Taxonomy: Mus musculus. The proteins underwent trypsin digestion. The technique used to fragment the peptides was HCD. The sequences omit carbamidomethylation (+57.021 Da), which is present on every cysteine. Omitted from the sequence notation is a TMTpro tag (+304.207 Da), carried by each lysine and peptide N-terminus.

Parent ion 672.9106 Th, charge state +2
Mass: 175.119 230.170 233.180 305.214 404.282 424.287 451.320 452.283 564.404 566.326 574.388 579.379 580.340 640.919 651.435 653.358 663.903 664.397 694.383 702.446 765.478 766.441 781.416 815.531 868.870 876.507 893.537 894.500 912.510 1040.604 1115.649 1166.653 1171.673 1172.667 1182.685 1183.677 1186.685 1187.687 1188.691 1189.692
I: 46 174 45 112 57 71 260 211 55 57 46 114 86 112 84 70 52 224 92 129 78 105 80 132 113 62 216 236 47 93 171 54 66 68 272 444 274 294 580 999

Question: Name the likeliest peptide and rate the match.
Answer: FGGQSLK
Estimated probability: 0.98

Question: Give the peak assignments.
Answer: 451.320 (y1), 564.404 (y2), 651.435 (y3), 893.537 (y6), 452.283 (b1), 566.326 (b3), 694.383 (b4), 781.416 (b5), 894.500 (b6), 424.287 (a1), 663.903 (parent-H2O²⁺), 664.397 (parent-NH3²⁺), 305.214 (intact tag)

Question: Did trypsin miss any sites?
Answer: None.

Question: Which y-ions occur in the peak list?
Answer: y1, y2, y3 and y6.

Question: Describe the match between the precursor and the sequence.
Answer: m/z (calc) = 672.9102; error = +0.6 ppm.

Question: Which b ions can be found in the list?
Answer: b1, b3, b4, b5 and b6.